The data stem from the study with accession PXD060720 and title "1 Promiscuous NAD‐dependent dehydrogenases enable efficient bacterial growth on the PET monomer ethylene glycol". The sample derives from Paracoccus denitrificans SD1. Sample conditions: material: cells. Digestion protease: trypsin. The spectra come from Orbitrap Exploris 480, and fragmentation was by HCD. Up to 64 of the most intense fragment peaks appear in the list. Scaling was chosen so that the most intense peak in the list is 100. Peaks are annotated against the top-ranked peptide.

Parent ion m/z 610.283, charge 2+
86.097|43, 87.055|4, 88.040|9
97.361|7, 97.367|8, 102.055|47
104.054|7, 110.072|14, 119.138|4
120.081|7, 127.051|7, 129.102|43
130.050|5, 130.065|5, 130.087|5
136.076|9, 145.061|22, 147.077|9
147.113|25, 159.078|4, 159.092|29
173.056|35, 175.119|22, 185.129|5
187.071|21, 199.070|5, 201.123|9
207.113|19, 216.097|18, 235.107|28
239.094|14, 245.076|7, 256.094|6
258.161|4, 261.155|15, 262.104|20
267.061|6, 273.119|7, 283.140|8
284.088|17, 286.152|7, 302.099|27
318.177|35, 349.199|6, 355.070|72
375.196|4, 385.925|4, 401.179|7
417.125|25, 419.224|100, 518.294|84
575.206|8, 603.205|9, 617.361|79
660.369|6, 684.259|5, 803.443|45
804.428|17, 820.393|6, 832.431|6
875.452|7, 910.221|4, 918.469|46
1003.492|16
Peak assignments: 147.11 y1; 261.16 y2; 318.18 y3; 419.22 y4; 518.29 y5; 617.36 y6; 803.44 y7; 918.47 y8; 173.06 b2; 302.10 b3; 417.13 b4; 603.21 b5; 129.10 y1-H2O; 130.09 y1-NH3; 284.09 b3-H2O; 684.26 b6-H2O; 88.04 a1; 145.06 a2; 575.21 a5; 187.07 GE internal; 201.12 VT internal; 245.08 ED internal; 273.12 TGN internal; 401.18 DWV internal; 87.06 N immonium; 102.06 E immonium; 159.09 W immonium
First choice: DGEDWVVTGNK 99%
Elemental formula: C52H78N14O20
Backbone bonds with an ion: 9 of 10
Protein's organism: Paracoccus denitrificans
Precursor neutral mass: 1218.551 Da
Order taken from the database: D1-G2